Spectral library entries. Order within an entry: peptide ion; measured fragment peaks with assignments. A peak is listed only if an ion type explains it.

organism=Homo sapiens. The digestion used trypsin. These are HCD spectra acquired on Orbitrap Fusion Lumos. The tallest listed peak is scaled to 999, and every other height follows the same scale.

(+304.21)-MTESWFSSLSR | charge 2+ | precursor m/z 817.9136
120.081	525	imm. F
158.092	208	y1-NH3
159.092	428	imm. W
175.119	999	y1
245.124	271	y2-NH3
262.151	166	y2
305.214	428	whole tag
408.260	232	a1
436.255	553	b1
462.266	192	y4
537.303	222	b2
549.300	166	y5
666.347	409	b3
696.368	228	y6
753.378	481	b4
882.446	229	y7
939.460	561	b5
969.479	551	y8
1086.529	179	b6
1199.567	307	y10
P(correct): 0.99

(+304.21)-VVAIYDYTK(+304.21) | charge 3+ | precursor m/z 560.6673
136.076	829	imm. Y
237.123	26	int. YT-CO
251.103	120	int. YD-CO
265.118	22	int. YT
276.688	19	y2^2
279.098	98	int. YD
305.215	49	whole tag
349.214	16	y3-H2O^2
376.288	56	a1
380.145	13	int. DYT
392.182	40	int. IYD
404.283	215	b1
406.728	17	y4-H2O^2
451.320	439	y1
475.356	12	a2
503.352	317	b2
534.358	20	y2-H2O
546.394	32	a3
552.368	503	y2
574.389	999	b3
659.478	52	a4
687.473	523	b4
697.421	39	y3-H2O
715.431	155	y3
812.448	46	y4-H2O
830.458	125	y4
850.536	33	b5
965.562	270	b6
975.510	22	y5-H2O
993.521	34	y5
P(correct): 0.99

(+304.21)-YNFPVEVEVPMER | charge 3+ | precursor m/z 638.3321
120.081	560	imm. F
136.076	42	imm. Y
158.092	23	y1-NH3
169.134	238	int. PV-CO
175.119	170	y1
197.128	78	int. PV
201.123	110	int. VE-CO
211.108	24	int. VE-H2O
229.118	92	int. VE
266.631	41	y4^2
287.135	36	y2-NH3
304.162	28	y2
305.214	102	whole tag
326.171	169	int. PVE
340.151	34	int. EVE-H2O
358.143	38	int. PME
358.161	30	int. EVE
435.202	23	y3
440.283	32	a1
468.278	182	b1
515.228	183	y4-NH3
532.255	477	y4
554.326	52	a2
582.321	871	b2
631.323	304	y5
701.395	291	a3
729.389	999	b3
742.355	42	y6-H2O
760.365	321	y6
859.433	260	y7
897.515	23	a5
925.510	91	b5
970.465	65	y8-H2O
988.476	429	y8
1054.552	113	b6
1087.544	135	y9
1184.597	93	y10
P(correct): 0.99